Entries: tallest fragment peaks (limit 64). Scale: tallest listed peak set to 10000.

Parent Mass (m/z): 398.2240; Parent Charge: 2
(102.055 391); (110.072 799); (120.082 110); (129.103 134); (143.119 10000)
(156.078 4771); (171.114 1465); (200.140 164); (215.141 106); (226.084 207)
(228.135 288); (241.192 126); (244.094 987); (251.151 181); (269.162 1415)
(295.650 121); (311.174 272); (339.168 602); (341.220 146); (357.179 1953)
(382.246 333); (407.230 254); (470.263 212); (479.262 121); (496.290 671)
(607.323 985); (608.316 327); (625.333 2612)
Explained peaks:
| m/z | ion |
|---|---|
| 156.08 | y1 +H |
| 269.16 | y2 +I |
| 382.25 | y3 +L |
| 496.29 | y4 +N |
| 625.33 | y5 +E |
| 171.11 | b2 +GI |
| 251.15 | y2-H2O |
| 479.26 | y4-NH3 |
| 607.32 | y5-H2O |
| 143.12 | a2 |
| 200.14 | int. NL-CO |
| 226.08 | int. EN-H2O |
| 228.14 | int. NL |
| 244.09 | int. EN |
| 339.17 | int. IEN-H2O |
| 341.22 | int. NLI |
| 357.18 | int. IEN |
| 470.26 | int. IENL |
| 102.06 | immonium E |
| 110.07 | immonium H |
Suggested sequence: GIENLIH
Assignment confidence: confident
Lower-ranked matches: none in contention
PTMs: none
Mass error: +6.0 ppm
Cleavages seen: 5 of 6
From protein: Formate--tetrahydrofolate ligase (fhs, A0A1M6DXT7)
Residues: 385-391
Precursor neutral mass: 794.433 Da
Peptide ends: one end was not made by the enzyme
Residues the ladder does not order: G1-I2

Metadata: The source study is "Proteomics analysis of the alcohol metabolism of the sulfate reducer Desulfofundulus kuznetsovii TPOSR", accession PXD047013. Taxon: Desulfofundulus sp. TPOSR. Experimental condition: strain: TPOSR (DSM 110707); genome: GCF_011393055.1; material: cells; time: mid-exponential phase. Digestion was done with trypsin. The spectra come from Orbitrap Exploris 480, and fragmentation was by HCD.